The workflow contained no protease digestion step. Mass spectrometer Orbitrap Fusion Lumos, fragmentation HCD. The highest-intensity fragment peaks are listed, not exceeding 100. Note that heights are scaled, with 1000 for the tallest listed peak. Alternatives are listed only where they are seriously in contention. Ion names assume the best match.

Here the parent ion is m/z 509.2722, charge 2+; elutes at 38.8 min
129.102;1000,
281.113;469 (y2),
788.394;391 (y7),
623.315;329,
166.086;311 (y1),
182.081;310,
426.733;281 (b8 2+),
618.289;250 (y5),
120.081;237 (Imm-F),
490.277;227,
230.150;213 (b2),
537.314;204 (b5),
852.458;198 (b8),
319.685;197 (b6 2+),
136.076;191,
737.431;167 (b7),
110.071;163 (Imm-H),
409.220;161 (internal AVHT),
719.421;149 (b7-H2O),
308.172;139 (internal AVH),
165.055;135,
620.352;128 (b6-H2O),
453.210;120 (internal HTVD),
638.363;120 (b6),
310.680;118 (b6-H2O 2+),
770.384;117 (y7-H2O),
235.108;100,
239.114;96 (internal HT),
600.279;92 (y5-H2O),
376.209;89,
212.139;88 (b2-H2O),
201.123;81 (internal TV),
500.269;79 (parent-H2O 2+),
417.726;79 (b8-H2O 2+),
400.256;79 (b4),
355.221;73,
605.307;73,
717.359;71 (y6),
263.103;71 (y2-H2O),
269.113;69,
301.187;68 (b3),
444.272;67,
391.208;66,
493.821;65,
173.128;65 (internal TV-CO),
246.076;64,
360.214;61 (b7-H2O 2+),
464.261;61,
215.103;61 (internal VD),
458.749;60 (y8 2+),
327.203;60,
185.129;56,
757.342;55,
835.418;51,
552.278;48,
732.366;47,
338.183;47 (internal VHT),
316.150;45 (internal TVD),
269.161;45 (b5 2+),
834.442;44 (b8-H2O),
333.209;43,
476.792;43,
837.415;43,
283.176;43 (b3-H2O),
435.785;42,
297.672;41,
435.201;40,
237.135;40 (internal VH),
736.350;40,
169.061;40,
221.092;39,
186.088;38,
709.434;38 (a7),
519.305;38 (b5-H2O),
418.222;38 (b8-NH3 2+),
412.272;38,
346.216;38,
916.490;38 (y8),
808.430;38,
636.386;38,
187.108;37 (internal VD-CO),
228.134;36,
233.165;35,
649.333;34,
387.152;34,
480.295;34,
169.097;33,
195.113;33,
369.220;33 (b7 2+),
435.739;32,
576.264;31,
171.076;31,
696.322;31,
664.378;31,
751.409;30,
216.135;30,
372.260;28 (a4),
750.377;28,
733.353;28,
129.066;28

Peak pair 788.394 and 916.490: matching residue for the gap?
It works out to 128.096, which fits lysine (K) (residue mass 128.095).

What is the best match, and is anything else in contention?
TKAVHTVDF - confident

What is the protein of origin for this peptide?
U3 small nucleolar RNA-associated protein 15 homolog (UTP15, Q8TED0), residues 122 to 130.